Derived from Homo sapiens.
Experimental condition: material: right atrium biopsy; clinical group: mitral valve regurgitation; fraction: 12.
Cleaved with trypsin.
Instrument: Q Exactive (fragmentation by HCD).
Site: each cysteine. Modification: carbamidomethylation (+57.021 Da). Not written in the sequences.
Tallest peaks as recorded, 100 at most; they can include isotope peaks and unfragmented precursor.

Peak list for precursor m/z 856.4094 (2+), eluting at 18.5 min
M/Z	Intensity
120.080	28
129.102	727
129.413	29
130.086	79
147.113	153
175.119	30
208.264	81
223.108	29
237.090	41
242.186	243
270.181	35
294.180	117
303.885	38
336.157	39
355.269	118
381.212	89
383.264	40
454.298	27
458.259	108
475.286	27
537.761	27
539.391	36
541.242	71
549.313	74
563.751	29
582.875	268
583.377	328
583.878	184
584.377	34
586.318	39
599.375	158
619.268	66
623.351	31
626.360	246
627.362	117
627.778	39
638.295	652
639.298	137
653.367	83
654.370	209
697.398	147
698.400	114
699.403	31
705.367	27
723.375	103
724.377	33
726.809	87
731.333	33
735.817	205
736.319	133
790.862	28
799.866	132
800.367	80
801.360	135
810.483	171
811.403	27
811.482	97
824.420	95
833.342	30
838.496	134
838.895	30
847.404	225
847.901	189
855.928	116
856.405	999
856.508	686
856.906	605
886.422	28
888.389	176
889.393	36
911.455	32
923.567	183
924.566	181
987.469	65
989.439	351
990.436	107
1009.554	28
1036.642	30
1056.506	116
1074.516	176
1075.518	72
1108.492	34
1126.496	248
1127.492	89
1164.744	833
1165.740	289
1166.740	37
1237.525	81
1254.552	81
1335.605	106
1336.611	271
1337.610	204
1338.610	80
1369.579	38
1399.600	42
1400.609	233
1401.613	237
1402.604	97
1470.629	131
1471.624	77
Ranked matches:
#1 LKTDQHTSYPCSFK: 99%
Mods: only the fixed ones | Chemical formula: C75H114N20O24S | Theoretical neutral mass: 1710.8036 Da | Mass error: +0.4 ppm | Matched intensity: 56% | Cleavages seen: 13 of 13 | From protein: AN1-type zinc finger protein 1 (ZFAND1, Q8TCF1) | Order not fixed by the main ion series: none
Annotation: 147.11 y1+ +K, 294.18 y2+ +F, 381.21 y3+ +S, 541.24 y4+ +C, 638.30 y5+ +P, 801.36 y6+ +Y, 888.39 y7+ +S, 989.44 y8+ +T, 1126.50 y9+ +H, 563.75 y9++, 1254.55 y10+ +Q, 627.78 y10++, 1369.58 y11+ +D, 1470.63 y12+ +T, 735.82 y12++, 799.87 y13++ +K, 242.19 b2+ +LK, 458.26 b4+ +TD, 586.32 b5+ +Q, 723.38 b6+ +H, 824.42 b7+ +T, 911.46 b8+ +S, 1074.52 b9+ +Y, 537.76 b9++, 129.10 y1-H2O+, 130.09 y1-NH3+, 1108.49 y9-H2O+, 1237.53 y10-NH3+, 619.27 y10-NH3++, 726.81 y12-H2O++, 790.86 y13-H2O++, 705.37 b6-H2O+, 1056.51 b9-H2O+, 1400.61 b12-H2O+, 1401.61 b12-NH3+, 847.40 prec-H2O++, 856.41 prec++, 120.08 F immonium, 639.30 y5+ iso1, 724.38 b6+ iso1, 736.32 y12++ iso1, 800.37 y13++ iso1, 847.90 prec-H2O++ iso1, 856.91 prec++ iso1, 889.39 y7+ iso1, 990.44 y8+ iso1, 1075.52 b9+ iso1, 1127.49 y9+ iso1, 1471.62 y12+ iso1